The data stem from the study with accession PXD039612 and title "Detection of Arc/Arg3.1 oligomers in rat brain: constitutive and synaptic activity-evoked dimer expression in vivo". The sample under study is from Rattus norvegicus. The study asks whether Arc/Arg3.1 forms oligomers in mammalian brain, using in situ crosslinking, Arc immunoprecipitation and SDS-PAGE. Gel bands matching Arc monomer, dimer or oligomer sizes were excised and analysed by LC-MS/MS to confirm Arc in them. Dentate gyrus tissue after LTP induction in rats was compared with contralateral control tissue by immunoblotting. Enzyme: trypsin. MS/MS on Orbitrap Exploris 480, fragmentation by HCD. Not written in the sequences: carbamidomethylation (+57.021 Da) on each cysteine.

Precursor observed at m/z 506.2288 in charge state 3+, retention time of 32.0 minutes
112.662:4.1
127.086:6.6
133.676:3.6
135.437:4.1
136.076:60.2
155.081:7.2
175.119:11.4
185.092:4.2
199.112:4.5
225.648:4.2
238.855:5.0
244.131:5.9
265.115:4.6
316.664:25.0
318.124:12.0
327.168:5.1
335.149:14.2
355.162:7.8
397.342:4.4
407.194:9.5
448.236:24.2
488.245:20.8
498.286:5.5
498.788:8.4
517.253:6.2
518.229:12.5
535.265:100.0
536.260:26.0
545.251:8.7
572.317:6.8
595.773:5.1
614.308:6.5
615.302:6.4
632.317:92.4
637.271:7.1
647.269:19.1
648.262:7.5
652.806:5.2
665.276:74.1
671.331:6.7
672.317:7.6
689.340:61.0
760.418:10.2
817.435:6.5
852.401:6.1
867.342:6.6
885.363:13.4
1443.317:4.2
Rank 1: KDYEEYGPSICR, 99%
Chemical formula: C65H97N17O23S
Calculated monoisotopic mass: 1515.6664 Da
Precursor mass error: -1.2 ppm
Organism: Rattus norvegicus
Precursor neutral mass: 1515.665 Da
Order not fixed by the main ion series: K1-D2
Peak assignments: 127.09 internal-GP-CO, 136.08 Y immonium, 155.08 internal-GP, 175.12 y1+, 185.09 internal-PS, 244.13 b2+, 316.66 y5++, 318.12 y2-NH3+, 335.15 y2+, 407.19 b3+, 448.24 y3+, 517.25 y4-H2O+, 518.23 b4-H2O+, 535.27 y4+, 614.31 y5-H2O+, 632.32 y5+, 637.27 y10++, 647.27 b5-H2O+, 665.28 b5+, 671.33 y6-H2O+, 672.32 y6-NH3+, 689.34 y6+, 852.40 y7+, 867.34 b7-H2O+, 885.36 b7+